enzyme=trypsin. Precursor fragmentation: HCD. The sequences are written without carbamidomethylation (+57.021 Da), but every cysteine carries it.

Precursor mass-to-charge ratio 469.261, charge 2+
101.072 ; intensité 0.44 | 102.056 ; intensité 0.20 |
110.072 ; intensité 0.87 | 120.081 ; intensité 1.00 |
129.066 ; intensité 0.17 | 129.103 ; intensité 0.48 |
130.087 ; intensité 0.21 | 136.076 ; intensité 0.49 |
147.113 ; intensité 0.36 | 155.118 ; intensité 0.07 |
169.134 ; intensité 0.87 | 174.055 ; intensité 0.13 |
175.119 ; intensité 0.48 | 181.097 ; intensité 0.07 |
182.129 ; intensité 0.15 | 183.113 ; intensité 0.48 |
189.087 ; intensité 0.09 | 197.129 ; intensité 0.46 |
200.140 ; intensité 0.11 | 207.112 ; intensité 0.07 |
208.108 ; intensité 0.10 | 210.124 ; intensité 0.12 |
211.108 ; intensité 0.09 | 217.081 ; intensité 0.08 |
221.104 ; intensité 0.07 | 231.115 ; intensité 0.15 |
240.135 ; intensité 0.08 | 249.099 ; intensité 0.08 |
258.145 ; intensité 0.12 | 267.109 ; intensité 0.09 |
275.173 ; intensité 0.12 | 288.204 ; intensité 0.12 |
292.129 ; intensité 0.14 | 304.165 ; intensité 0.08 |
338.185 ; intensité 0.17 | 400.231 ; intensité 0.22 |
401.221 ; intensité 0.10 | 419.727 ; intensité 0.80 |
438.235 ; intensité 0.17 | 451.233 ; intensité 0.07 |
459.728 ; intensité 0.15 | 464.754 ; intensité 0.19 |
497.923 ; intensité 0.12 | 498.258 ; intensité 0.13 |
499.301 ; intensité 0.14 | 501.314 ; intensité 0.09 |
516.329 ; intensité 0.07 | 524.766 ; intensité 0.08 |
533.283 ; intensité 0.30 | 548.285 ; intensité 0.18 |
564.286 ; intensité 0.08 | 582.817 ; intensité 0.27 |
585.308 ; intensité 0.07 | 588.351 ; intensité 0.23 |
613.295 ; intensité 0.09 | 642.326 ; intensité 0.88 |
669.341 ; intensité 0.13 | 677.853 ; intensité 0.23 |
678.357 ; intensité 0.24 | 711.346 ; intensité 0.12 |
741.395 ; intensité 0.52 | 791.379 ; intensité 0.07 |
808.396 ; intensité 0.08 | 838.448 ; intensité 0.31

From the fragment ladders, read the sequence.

The neutral mass is 936.507 Da for the 2+ precursor at m/z 469.261.

From a start of water plus a proton (19.018), the y ions read from the C-terminal end:
y1 147.113: +128.095 = K
y2 275.173: +128.060 = Q
y3 438.235: +163.062 = Y
y4 585.308: +147.073 = F
y5 642.326: +57.018 = G
y6 741.395: +99.069 = V
y7 838.448: +97.053 = P
Subtract the last y ion from the whole peptide (MH+): 99.07 = V

Spectrum assigned to VPVGFYQK (calc. 936.507 Da).

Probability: 99%
Assignments: 147.11: y1 | 275.17: y2 | 438.24: y3 | 585.31: y4 | 642.33: y5 | 741.40: y6 | 838.45: y7 | 419.73: y7++ | 197.13: b2 | 129.10: y1-H2O | 130.09: y1-NH3 | 258.15: y2-NH3 | 169.13: a2 | 292.13: int(YQ) | 304.17: int(VGF) | 401.22: int(PVGF) | 564.29: int(PVGFY) | 101.07: immonium Q | 120.08: immonium F | 136.08: immonium Y